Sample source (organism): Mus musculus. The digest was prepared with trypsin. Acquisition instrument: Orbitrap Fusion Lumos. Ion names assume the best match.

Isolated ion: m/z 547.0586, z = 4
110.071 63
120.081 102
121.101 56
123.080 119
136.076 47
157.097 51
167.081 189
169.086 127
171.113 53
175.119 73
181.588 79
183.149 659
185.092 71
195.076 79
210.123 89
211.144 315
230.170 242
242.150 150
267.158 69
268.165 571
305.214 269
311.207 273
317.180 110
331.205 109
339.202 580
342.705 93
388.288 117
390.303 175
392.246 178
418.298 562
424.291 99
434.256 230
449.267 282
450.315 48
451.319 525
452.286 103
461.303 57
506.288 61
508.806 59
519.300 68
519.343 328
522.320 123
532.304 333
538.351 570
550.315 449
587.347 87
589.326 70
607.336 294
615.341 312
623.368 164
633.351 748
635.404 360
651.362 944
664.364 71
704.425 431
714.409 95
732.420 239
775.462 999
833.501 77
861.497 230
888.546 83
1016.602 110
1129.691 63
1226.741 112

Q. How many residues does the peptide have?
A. 16 residues in total.

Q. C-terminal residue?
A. Lysine, symbol K.

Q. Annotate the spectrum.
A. 451.319 [y1], 538.351 [y2], 635.404 [y3], 392.246 [b1], 449.267 [b2], 550.315 [b3], 651.362 [b4], 861.497 [b6], 704.425 [y4-H3PO4], 775.462 [y5-H3PO4], 888.546 [y6-H3PO4], 1016.602 [y8-H3PO4], 508.806 [y8-H3PO4^2], 1129.691 [y9-H3PO4], 1226.741 [y10-H3PO4], 532.304 [b3-H2O], 633.351 [b4-H2O], 522.320 [a3], 623.368 [a4], 833.501 [a6], 157.097 [internal PS-CO], 167.081 [internal PS-H2O], 171.113 [internal LG], 183.149 [internal PL-CO], 185.092 [internal PS], 211.144 [internal PL], 242.150 [internal LGA], 268.165 [internal PLG], 339.202 [internal PLGA], 452.286 [internal PLGAI], 305.214 [whole tag]

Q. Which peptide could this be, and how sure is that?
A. (+304.21)-SGTTPLPLGAIAS(+79.97)PSK(+304.21) (99%)

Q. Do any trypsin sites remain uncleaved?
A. Zero.

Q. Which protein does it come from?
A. Zinc finger protein 385B (Znf385b, Q8BXJ8), residues 261 to 276; number of other genes with the same peptide: 1.

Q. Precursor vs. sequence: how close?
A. theoretical_mz=547.0586; error=0.0 ppm.